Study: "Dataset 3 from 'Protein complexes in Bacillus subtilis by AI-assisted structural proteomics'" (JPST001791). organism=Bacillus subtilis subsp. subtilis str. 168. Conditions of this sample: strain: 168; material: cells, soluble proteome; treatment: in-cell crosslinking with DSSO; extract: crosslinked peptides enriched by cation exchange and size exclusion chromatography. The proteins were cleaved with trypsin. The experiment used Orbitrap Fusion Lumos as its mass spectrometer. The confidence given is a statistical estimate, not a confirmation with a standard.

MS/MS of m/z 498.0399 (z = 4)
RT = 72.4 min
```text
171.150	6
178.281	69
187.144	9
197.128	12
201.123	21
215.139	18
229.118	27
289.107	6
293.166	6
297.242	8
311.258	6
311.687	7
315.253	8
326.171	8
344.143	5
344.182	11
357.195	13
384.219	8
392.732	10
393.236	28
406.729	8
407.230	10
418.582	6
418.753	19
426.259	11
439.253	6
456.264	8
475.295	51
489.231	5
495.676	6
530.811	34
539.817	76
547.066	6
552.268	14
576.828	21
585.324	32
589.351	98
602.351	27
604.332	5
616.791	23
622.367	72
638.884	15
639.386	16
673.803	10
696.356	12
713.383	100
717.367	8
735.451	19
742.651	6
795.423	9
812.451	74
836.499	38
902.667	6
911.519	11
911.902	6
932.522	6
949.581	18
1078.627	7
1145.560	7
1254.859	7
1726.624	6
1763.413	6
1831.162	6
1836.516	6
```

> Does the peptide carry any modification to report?
No reportable modification.

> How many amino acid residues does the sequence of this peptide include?
Length: 17 residues.

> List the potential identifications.
KLDLDQVVELTLPHLQK [near certain]

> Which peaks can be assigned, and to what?
713.383 (b6), 589.351 (y10²⁺), 539.817 (y9²⁺), 812.451 (b7), 622.367 (y5), 475.295 (y8²⁺), 836.499 (y7), 530.811 (y9-H2O²⁺), 585.324 (b5), 393.236 (y10³⁺), 229.118 (int(LD)), 201.123 (int(LD-CO)), 735.451 (y6), 418.753 (y7²⁺), 215.139 (int(LT)), 949.581 (y8), 639.386 (y11²⁺ 13C), 638.884 (y11²⁺), 357.195 (b6²⁺), 696.356 (b6-NH3), 197.128 (int(LT-H2O)), 426.259 (y11³⁺), 344.182 (int(ELT)), 911.519 (b8), 187.144 (int(LT-CO)), 795.423 (b7-NH3), 456.264 (b8²⁺), 326.171 (int(ELT-H2O)), 406.729 (b7²⁺), 311.687 (y5²⁺), 1078.627 (y9), 293.166 (b5²⁺), 344.143 (int(DLD))